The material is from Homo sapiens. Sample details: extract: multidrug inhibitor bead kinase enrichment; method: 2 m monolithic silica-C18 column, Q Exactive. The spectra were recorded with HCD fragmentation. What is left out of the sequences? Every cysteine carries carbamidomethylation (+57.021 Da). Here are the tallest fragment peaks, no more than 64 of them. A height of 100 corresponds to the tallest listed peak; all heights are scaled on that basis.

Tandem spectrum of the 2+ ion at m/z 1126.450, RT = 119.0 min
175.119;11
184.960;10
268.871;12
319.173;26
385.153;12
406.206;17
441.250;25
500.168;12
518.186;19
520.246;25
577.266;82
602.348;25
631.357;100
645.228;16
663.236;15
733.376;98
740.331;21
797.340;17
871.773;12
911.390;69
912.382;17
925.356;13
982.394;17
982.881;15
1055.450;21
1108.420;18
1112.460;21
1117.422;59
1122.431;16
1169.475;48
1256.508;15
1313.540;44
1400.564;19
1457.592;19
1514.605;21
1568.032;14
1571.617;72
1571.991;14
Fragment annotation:
  175.12 y1 +R
  319.17 y3 +GS
  406.21 y4 +S
  520.25 y6 +GG
  577.27 y7 +G
  740.33 y8 +Y
  797.34 y9 +G
  911.39 y11 +GG
  1055.45 y13 +GS
  1112.46 y14 +G
  1169.48 y15 +G
  1256.51 y16 +S
  1313.54 y17 +G
  1400.56 y18 +S
  1457.59 y19 +G
  1514.61 y20 +G
  1571.62 y21 +G
  925.36 y23 2+ +N(+0.98)Y
  982.39 y25 2+ +GG
  518.19 b7
  385.15 b6-H2O
  500.17 b7-H2O
  663.24 b8-H2O
  1122.43 b15-H2O
  1117.42 parent-H2O 2+
ID: SGGSGGN(+0.98)YGGGSGSGGGSGGGYGGGSGSR
Confidence in the match: firm, 99%
Formula: C85H126N32O41
Bond coverage: 20 of 28
Protein match: Keratin, type I cytoskeletal 9 (KRT9, P35527)
Order not fixed by the main ion series: S1-S4, G17-S18, G27-S28